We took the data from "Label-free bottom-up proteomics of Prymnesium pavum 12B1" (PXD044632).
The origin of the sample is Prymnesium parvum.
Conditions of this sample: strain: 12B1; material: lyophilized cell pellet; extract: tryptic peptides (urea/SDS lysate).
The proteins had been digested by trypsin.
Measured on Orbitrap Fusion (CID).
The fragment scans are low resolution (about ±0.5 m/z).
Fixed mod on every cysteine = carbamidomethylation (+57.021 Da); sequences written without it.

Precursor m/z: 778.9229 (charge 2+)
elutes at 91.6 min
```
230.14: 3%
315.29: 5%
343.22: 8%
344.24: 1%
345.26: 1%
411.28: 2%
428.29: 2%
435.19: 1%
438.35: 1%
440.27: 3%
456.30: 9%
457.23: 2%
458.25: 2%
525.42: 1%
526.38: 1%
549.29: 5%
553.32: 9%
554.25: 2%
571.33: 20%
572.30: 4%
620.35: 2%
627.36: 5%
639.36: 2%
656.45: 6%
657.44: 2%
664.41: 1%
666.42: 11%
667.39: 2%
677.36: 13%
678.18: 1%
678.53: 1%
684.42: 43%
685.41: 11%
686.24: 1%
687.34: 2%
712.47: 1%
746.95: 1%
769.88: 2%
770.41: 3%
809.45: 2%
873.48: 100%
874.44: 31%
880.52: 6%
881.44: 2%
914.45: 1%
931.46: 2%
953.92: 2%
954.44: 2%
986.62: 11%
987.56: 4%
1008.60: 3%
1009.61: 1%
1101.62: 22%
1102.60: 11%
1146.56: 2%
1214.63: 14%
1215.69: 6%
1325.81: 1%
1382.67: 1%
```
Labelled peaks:
230.14 → b3
315.29 → a4
343.22 → b4
428.29 → a5
456.30 → b5
457.23 → b5 M+1
549.29 → y5
553.32 → b6-H2O
554.25 → b6-H2O M+1
571.33 → b6
572.30 → b6 M+1
620.35 → y6
656.45 → a7
666.42 → b7-H2O
677.36 → y7
678.18 → y7 M+1
684.42 → b7
685.41 → b7 M+1
769.88 → p-H2O++
873.48 → y9
874.44 → y9 M+1
880.52 → b9
881.44 → b9 M+1
986.62 → y10
987.56 → y10 M+1
1008.60 → b11
1009.61 → b11 M+1
1101.62 → y11
1102.60 → y11 M+1
1214.63 → y12
1215.69 → y12 M+1
Peptide matches:
#1 TGAIIDIPVGAGM[+15.9949]LGR | 0.99
Mods: oxidation on M13
Molecular formula: C67H117N19O21S
Theoretical neutral mass: 1555.8392 Da
Precursor error: -5.1 ppm
Explained intensity: 89%
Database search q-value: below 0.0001
Organism: Prymnesium parvum
Measured neutral mass: 1555.831 Da